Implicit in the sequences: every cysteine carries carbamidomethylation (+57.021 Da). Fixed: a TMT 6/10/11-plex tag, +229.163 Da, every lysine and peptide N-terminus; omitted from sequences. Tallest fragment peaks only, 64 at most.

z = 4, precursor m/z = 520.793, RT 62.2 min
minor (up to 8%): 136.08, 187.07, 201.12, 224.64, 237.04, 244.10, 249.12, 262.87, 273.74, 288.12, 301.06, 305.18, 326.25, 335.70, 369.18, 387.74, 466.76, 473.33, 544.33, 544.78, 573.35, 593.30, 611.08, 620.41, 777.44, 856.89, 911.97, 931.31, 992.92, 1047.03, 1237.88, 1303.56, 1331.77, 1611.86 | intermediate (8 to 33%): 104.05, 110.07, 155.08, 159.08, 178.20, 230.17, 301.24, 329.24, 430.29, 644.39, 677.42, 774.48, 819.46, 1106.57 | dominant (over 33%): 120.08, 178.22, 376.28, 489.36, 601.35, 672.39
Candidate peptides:
#1 VTNGAFTGEISPGMIK [almost certain]
PTMs: only the fixed ones; Elemental formula: C87[13C]8H156N20[15N]2O27S; Explained intensity: 64%; Bonds covered: 12 of 15; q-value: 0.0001; Measured neutral mass: 2079.143 Da
Ion assignments: 104.05 = immonium M, 120.08 = immonium F, 155.08 = int. PG, 159.08 = int. TG, 187.07 = int. GE, 201.12 = int. IS, 230.17 = cleaved tag, 249.12 = int. FT, 301.24 = a1, 329.24 = b1, 376.28 = y1, 387.74 = y5++, 430.29 = b2, 489.36 = y2, 544.33 = b3, 573.35 = a4, 601.35 = b4, 620.41 = y3, 672.39 = b5, 677.42 = y4, 774.48 = y5, 819.46 = b6, 1106.57 = b9

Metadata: Organism of origin: Mus musculus. The study asks what unique and redundant roles obscurin and its homolog Obsl1 play in skeletal muscle, using obscurin knockout, muscle-specific Obsl1 knockout and double knockout mice. Tibialis anterior and soleus muscle proteomes were compared between control and knockout genotypes using isobaric labelling with all genotypes multiplexed in one set per muscle. Recorded for this sample: run type: fraction series; material: tibialis anterior muscle. Protease for the digest: trypsin. Acquired on LTQ Orbitrap Elite with HCD.